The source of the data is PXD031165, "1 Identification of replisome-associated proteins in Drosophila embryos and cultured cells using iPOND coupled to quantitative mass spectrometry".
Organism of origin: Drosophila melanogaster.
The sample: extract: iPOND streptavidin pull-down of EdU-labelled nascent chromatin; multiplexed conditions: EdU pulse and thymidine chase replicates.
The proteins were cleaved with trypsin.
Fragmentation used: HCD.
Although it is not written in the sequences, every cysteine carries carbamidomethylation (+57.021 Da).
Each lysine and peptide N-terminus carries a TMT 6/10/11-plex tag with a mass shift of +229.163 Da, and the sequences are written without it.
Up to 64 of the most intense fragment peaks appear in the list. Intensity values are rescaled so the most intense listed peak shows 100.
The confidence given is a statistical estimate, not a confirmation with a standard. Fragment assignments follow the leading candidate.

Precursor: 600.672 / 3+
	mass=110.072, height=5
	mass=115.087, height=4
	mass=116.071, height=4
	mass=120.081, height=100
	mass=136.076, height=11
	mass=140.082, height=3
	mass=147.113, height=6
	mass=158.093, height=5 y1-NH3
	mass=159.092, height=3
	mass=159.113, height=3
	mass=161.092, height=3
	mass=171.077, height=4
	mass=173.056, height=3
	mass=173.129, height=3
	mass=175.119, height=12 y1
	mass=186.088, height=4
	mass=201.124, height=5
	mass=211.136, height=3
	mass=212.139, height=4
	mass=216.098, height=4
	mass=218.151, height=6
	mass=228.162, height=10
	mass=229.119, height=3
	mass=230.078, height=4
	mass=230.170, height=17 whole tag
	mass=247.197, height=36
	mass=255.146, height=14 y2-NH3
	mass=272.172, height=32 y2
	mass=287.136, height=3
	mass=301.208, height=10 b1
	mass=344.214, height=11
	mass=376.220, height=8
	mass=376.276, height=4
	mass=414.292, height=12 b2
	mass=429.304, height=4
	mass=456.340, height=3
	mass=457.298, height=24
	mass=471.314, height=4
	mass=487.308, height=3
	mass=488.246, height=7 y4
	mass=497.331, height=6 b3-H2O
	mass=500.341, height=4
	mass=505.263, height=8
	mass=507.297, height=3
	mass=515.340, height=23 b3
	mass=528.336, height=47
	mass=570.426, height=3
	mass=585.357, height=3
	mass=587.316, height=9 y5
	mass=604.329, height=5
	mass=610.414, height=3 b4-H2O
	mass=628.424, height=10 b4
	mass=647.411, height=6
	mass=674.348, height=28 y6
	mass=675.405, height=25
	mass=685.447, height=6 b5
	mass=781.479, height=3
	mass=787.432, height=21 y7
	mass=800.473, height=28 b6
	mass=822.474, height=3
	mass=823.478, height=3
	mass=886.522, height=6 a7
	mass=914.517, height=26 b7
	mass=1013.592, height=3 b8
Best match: ALTLGDNVLSVSQ[Deamidated]PR
P(correct): 0.98
Not ruled out: none in contention
Cleavages seen: 13 of 14 | Protein: DNA-binding protein modulo (mod, P13469) | Position in protein: 236-250 | Protein's organism: Drosophila melanogaster | Measured neutral mass: 1798.994 Da | Order not fixed by the main ion series: S12-Q13